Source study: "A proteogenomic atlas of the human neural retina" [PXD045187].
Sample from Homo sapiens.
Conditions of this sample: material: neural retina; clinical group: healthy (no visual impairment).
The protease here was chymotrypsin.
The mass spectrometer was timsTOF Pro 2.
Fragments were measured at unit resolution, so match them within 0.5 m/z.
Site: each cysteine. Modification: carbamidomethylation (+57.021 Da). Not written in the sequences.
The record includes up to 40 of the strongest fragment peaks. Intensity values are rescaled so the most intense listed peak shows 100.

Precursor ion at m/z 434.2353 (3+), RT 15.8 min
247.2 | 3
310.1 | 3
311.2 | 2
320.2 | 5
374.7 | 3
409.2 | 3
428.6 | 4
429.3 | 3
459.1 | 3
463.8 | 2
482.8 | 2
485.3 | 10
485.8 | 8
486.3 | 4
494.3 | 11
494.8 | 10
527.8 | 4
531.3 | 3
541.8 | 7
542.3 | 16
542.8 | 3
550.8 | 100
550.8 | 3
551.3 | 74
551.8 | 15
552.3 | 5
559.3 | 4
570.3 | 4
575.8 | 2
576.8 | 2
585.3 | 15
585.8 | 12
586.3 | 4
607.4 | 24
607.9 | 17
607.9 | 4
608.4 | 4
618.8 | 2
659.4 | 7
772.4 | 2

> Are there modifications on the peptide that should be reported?
The answer is no.

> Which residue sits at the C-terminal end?
Residue: leucine or isoleucine (L/I).

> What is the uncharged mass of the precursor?
A neutral mass of 1299.684 Da follows from (m/z − 1.00728) × 3.

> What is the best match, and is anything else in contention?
{"SIGRDIQRQDL": "almost certain, 99%"}

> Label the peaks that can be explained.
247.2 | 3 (y2)
310.1 | 3 (n/a)
311.2 | 2 (n/a)
320.2 | 5 (n/a)
374.7 | 3 (n/a)
409.2 | 3 (n/a)
428.6 | 4 (n/a)
429.3 | 3 (n/a)
459.1 | 3 (n/a)
463.8 | 2 (b8 2+)
482.8 | 2 (n/a)
485.3 | 10 (n/a)
485.8 | 8 (n/a)
486.3 | 4 (n/a)
494.3 | 11 (n/a)
494.8 | 10 (n/a)
527.8 | 4 (b9 2+)
531.3 | 3 (y4)
541.8 | 7 (n/a)
542.3 | 16 (n/a)
542.8 | 3 (n/a)
550.8 | 100 (y9 2+)
550.8 | 3 (n/a)
551.3 | 74 (n/a)
551.8 | 15 (n/a)
552.3 | 5 (n/a)
559.3 | 4 (n/a)
570.3 | 4 (n/a)
575.8 | 2 (n/a)
576.8 | 2 (n/a)
585.3 | 15 (b10 2+)
585.8 | 12 (n/a)
586.3 | 4 (n/a)
607.4 | 24 (y10 2+)
607.9 | 17 (n/a)
607.9 | 4 (n/a)
608.4 | 4 (n/a)
618.8 | 2 (n/a)
659.4 | 7 (y5)
772.4 | 2 (y6)